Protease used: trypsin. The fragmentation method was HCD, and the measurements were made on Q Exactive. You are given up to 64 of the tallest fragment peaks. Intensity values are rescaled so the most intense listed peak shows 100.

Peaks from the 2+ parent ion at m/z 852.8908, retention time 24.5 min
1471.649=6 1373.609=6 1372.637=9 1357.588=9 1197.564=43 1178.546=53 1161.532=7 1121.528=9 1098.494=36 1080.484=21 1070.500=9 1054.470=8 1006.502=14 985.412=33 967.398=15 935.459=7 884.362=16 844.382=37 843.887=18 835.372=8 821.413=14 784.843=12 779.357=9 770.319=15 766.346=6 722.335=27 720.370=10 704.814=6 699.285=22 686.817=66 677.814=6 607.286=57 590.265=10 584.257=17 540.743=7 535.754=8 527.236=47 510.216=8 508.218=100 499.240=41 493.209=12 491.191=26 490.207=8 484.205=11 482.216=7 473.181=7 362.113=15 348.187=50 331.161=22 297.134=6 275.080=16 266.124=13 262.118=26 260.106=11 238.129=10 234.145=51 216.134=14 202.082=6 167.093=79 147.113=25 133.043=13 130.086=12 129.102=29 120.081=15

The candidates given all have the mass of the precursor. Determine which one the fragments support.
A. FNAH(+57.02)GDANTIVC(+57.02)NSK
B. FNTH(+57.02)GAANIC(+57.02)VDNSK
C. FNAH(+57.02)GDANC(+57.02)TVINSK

FNAH(+57.02)GDANTIVC(+57.02)NSK, candidate A.

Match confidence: 0.90
Matched peaks:
  120.081 F immonium
  129.102 y1-18
  130.086 y1-17
  133.043 C(cam) immonium
  147.113 y1
  202.082 internal NS
  216.134 y2-18
  234.145 y2
  238.129 internal AH(+57.02)-28
  260.106 internal VC(+57.02)
  262.118 b2
  266.124 internal AH(+57.02)
  275.080 internal C(+57.02)N
  331.161 y3-17
  348.187 y3
  362.113 internal C(+57.02)NS
  484.205 b9-18^2
  490.207 y4-18
  491.191 y4-17
  493.209 b9^2
  499.240 a4
  508.218 y4
  527.236 b4
  540.743 b10-18^2
  584.257 b5
  590.265 y5-17
  607.286 y5
  677.814 y12-18^2
  686.817 y12^2
  699.285 b6
  720.370 y6
  722.335 y13^2
  770.319 b7
  779.357 y14^2
  821.413 y7
  843.887 p-18^2
  844.382 p-17^2
  884.362 b8
  935.459 y8
  967.398 b9-18
  985.412 b9
  1006.502 y9
  1070.500 a10
  1080.484 b10-18
  1098.494 b10
  1121.528 y10
  1178.546 y11
  1197.564 b11
  1357.588 b12
  1372.637 y12
  1471.649 b13